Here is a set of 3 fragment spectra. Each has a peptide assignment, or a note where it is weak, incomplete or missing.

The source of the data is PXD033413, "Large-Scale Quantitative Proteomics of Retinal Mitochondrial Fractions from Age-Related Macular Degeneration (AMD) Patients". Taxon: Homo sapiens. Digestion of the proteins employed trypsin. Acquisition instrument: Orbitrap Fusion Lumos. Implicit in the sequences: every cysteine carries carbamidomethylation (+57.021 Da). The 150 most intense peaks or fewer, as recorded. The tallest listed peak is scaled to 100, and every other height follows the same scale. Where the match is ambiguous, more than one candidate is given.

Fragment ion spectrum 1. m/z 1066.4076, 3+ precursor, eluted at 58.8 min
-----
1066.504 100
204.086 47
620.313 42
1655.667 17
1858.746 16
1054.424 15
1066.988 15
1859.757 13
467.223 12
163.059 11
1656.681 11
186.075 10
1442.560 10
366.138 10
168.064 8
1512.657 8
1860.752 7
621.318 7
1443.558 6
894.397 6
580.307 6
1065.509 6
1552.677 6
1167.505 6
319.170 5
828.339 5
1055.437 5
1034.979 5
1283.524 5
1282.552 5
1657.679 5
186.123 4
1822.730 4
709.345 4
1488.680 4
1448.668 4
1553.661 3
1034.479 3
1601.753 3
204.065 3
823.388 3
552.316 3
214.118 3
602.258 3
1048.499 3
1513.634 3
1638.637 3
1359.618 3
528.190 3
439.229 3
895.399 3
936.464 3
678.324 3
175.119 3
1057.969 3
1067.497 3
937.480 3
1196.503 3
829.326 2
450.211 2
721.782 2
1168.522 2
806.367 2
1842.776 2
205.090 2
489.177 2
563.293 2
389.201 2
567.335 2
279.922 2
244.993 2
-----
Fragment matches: 175.119 is y1 +R | 319.170 is y3 +GS | 450.211 is y4 +M | 563.293 is y5 +L | 678.324 is y6 +D | 894.397 is y8 +TD | 1054.424 is y9 +C | 1167.505 is y10 +I | 1282.552 is y11 +D | 1442.560 is y12 +C | 721.782 is y12^2 | 214.118 is b2 +NV | 489.177 is b4 +CD | 602.258 is b5 +I | 186.123 is a2 | 168.064 is HexNAc-2H2O | 186.075 is HexNAc-H2O | 204.086 is HexNAc | 366.138 is HexHexNAc | 528.190 is Hex2HexNAc | 828.339 is Y0^2 | 1655.667 is Y0 | 1858.746 is Y1 | 205.090 is HexNAc iso1 | 895.399 is y8 iso1 | 1443.558 is y12 iso1 | 1656.681 is Y0 iso1 | 1657.679 is Y0 iso2 | 1859.757 is Y1 iso1 | 1860.752 is Y1 iso2
Candidates:
1) N(HexNAc2Hex7)VCDICTDDLMGSR selected as M+1	90%
Residues whose order the peaks leave open: N1-V2, T7-D8, G12-S13

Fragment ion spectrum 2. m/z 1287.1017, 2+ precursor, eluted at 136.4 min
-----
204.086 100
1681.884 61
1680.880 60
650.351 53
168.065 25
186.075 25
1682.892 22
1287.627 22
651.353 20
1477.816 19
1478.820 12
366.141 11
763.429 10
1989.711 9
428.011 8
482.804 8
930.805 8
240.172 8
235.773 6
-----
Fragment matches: nothing assigned
Candidates: no confident match

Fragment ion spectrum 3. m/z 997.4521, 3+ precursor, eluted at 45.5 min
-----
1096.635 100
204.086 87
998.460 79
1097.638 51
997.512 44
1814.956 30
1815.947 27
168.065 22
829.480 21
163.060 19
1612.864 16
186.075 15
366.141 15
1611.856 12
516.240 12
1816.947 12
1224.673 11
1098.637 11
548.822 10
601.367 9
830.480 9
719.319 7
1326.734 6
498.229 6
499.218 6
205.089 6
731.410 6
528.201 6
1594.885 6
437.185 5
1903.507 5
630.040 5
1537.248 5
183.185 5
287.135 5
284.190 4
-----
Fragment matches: 601.367 is y6 | 829.480 is y8 +VE | 1096.635 is y11 +PGI | 548.822 is y11^2 | 287.135 is b3 +ANT | 516.240 is b5 +TQ | 498.229 is b5-18 | 499.218 is b5-17 | 168.065 is HexNAc-2H2O | 186.075 is HexNAc-H2O | 204.086 is HexNAc | 366.141 is HexHexNAc | 1611.856 is Y0 | 1814.956 is Y1 | 205.089 is HexNAc iso1 | 830.480 is y8 iso1 | 1097.638 is y11 iso1 | 1098.637 is y11 iso2 | 1612.864 is Y0 iso1 | 1815.947 is Y1 iso1 | 1816.947 is Y1 iso2
Candidates:
1) AN(HexNAc2Hex6)TTQPGIVEGGQVLK	90%
Error: -1.3 ppm | Residues whose order the peaks leave open: A1-T3, T4-Q5, P6-I8, V9-E10, G11-K16